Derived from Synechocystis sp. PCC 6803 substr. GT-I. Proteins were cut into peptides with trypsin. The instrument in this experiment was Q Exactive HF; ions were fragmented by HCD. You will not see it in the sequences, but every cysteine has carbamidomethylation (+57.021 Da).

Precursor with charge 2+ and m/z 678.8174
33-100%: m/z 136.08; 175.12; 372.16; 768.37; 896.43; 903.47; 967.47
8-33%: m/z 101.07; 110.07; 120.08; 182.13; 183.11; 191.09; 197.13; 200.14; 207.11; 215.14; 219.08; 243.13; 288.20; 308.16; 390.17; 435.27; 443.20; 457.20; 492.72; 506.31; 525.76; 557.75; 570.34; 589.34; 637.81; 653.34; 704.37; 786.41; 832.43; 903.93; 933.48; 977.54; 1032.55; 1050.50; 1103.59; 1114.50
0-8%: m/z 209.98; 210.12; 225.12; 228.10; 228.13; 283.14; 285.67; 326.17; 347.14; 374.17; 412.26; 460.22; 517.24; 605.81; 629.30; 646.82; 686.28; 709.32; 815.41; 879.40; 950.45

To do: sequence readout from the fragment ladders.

The 2+ precursor ion, m/z 678.8174, has neutral mass 1355.620 Da.

For the y series, read from the C-terminus and start from water plus a proton (19.018):
y1 175.12: +156.10 = R
y2 288.20: +113.08 = L/I
y3 435.27: +147.07 = F
y4 506.31: +71.04 = A
y5 653.34: +147.03 = M(+15.99)
y6 768.37: +115.03 = D
y7 896.43: +128.06 = Q
y8 967.47: +71.04 = A
y9 1114.50: +147.03 = M(+15.99)
End of the y ladder to MH+: 242.13 = a mass that would fit E + L/I, or K + N

Reading from the N-terminal end, the b series starts at a proton (1.007):
b2 243.13: +242.12 = a mass that would fit E + L/I, or K + N
b3 390.17: +147.04 = M(+15.99)

Combined: [242.12 Da]M[+15.9949]AQDM[+15.9949]AFLR. These steps give only the mass of each gap. L stands for leucine or isoleucine, which have the same mass.

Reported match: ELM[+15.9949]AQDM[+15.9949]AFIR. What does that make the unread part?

EL accounts for the 242.12 gap (calc. 242.127).
The whole peptide comes to 1355.621 Da, against 1355.620 measured.

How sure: confident, 99%
Peak identities:
y1	175.12
y2	288.20
y3	435.27
y4	506.31
y5	653.34
y6	768.37
y7	896.43
y8	967.47
y9	1114.50
y9^2+	557.75
b2	243.13
b3	390.17
y5-CH4SO	589.34
y6-CH4SO	704.37
y7-CH4SO	832.43
y7-NH3	879.40
y8-CH4SO	903.47
y8-NH3	950.45
y9-CH4SO	1050.50
y9-CH4SO^2+	525.76
b2-H2O	225.12
b3-CH4SO	326.17
b3-H2O	372.16
b4-H2O	443.20
b6-H2O	686.28
a2	215.14
p-CH4SO^2+	646.82
internal M[+15.9949]A-CO	191.09
internal M[+15.9949]A	219.08
internal M[+15.9949]AQ	347.14
internal LM[+15.9949]AQ	460.22
immonium Q	101.07
immonium F	120.08